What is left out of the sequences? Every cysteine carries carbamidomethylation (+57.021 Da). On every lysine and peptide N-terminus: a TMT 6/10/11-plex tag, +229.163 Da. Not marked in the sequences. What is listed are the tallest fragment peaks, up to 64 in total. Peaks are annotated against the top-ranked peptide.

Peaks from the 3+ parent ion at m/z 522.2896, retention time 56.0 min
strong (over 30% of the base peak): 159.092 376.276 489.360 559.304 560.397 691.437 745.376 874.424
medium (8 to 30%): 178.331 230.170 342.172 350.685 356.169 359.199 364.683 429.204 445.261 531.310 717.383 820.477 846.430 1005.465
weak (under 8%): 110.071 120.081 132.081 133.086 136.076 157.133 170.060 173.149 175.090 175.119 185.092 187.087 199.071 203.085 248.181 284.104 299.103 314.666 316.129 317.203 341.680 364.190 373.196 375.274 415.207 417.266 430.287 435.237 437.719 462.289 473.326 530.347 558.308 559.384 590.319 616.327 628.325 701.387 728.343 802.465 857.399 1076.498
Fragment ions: 376.276 -> y(1); 489.360 -> y(2); 560.397 -> y(3); 691.437 -> y(4); 820.477 -> y(5); 317.203 -> b(1); 445.261 -> b(2); 559.304 -> b(3); 745.376 -> b(4); 874.424 -> b(5); 1005.465 -> b(6); 1076.498 -> b(7); 802.465 -> y(5)-H2O; 616.327 -> y(8)-NH3++; 857.399 -> b(5)-NH3; 417.266 -> a(2); 531.310 -> a(3); 717.383 -> a(4); 846.430 -> a(5); 175.090 -> internal-MA-CO; 203.085 -> internal-MA; 316.129 -> internal-WE; 159.092 -> imm. W; 230.170 -> whole tag
Top hit: SQNWEMAIK (0.99)
Monoisotopic mass: 1563.8485 Da
Precursor mass error: -1.0 ppm
Explained intensity: 77%
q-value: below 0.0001
Residues the ladder does not order: none

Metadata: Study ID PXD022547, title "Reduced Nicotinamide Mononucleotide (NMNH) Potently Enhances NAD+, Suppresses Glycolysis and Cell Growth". Species of origin: Homo sapiens. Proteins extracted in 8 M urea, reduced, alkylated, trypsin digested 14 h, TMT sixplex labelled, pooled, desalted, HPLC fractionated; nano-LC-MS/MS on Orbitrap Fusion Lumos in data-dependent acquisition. Recorded for this sample: material: cultured cells. Protease: trypsin. Mass spectrometer Orbitrap Fusion Lumos, fragmentation HCD.